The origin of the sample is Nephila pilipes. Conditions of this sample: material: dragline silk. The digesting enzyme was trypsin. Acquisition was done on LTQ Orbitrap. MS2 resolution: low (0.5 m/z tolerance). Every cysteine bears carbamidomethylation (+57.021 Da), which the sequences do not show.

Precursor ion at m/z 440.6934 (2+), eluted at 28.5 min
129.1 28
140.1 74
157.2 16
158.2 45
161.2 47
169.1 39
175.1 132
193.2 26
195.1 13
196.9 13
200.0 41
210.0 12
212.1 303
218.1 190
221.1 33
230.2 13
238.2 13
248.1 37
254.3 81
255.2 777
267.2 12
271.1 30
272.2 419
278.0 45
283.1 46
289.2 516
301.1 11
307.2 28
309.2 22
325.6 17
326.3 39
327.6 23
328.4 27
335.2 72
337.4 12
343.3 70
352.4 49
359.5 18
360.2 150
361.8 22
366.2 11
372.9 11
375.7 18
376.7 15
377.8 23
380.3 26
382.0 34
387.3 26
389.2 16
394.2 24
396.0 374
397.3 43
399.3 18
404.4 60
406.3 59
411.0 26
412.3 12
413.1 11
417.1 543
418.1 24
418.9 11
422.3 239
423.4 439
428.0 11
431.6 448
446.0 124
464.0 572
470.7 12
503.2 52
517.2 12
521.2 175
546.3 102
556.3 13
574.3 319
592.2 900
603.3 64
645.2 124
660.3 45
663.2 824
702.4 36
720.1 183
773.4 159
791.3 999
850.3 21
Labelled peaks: 161.2 = y2+, 200.0 = y3-H2O+, 218.1 = y3+, 221.1 = b2+, 271.1 = y4-H2O+, 278.0 = b3+, 289.2 = y4+, 335.2 = b4+, 360.2 = y5+, 417.1 = y6+, 418.1 = y6+ iso1, 431.6 = parent-H2O++, 446.0 = b5-H2O+, 464.0 = b5+, 503.2 = b6-H2O+, 521.2 = b6+, 546.3 = y7+, 574.3 = b7-H2O+, 592.2 = b7+, 603.3 = y8+, 645.2 = b8-H2O+, 660.3 = y9+, 663.2 = b8+, 720.1 = b9+, 773.4 = b10-H2O+, 791.3 = b10+
Leading candidate: GYGGEGAAGAA, 99%
Theoretical neutral mass: 879.3723 Da; Mass error: -0.0 ppm; Share of listed intensity explained: 63%; Cleavages seen: 9 of 10; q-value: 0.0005; Protein: Major ampullate spidroin 3C variant 1 (MaSp3C1, A0A8X6USJ2); Organism: Nephila pilipes; Neutral mass: 879.372 Da